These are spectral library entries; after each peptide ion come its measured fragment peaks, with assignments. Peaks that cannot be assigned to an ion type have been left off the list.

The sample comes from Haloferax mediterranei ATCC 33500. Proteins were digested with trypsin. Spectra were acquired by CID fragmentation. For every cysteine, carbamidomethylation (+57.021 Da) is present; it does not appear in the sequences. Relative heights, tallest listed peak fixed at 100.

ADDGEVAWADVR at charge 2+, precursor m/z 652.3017
187.070 79 b2+
274.185 71 y2+
284.083 18 b3-H2O+
302.101 38 b3+
359.119 22 b4+
389.210 33 y3+
401.167 26 DGEV internal
460.248 26 y4+
470.154 33 b5-H2O+
488.166 26 b5+
559.238 29 a6+
587.230 84 b6+
643.284 20 precursor-H2O++
646.333 73 y5+
658.258 44 b7+
717.367 100 y6+
816.439 57 y7+
844.357 23 b8+
1002.501 31 y9+
ID confidence: high, 99%

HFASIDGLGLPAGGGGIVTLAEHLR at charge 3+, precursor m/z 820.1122
70.063 23 P immonium
72.079 10 V immonium
86.096 100 L/I immonium
110.070 20 H immonium
201.123 10 SI internal
285.137 25 b2+
356.171 10 b3+
397.184 10 PAGGGG internal
421.209 9 b8++
469.778 12 y8++
625.338 13 y5+
640.360 20 y13++
671.317 7 b6+
704.348 6 b16++
715.893 10 y15-NH3++
724.409 73 y15++
728.343 8 b7+
839.475 16 y7+
898.438 28 b9+
938.543 31 y8+
1011.518 51 b10+
1407.697 7 b16+
ID confidence: high, 99%

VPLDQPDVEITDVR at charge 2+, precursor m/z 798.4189
70.065 76 P immonium
72.080 17 V immonium
86.095 43 L/I immonium
169.132 20 a2+
175.116 24 y1+
197.129 43 b2+
274.187 87 y2+
310.210 19 b3+
397.241 9 a4+
425.234 33 b4+
454.226 17 PLDQ internal
490.252 15 y4+
525.302 19 a5+
553.296 60 b5+
586.297 22 y10++
603.341 24 y5+
732.381 8 y6+
748.889 62 y13++
765.367 22 b7+
789.906 16 precursor-NH3++
831.453 11 y7+
1043.536 100 y9+
1171.582 17 y10+
1286.625 17 y11+
1322.644 14 b12+
ID confidence: high, 99%

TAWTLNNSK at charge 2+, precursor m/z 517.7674
87.054 8 N immonium
129.100 5 y1-H2O+
145.096 85 a2+
146.097 5 a2+ isotope
159.091 100 W immonium
173.091 76 b2+
258.124 31 AW internal
359.173 16 b3+
422.721 9 y7-H2O++
423.209 22 y7-NH3++
431.723 46 y7++
462.226 23 y4+
575.309 31 y5+
676.355 36 y6+
845.419 5 y7-NH3+
862.435 57 y7+
ID confidence: high, 98%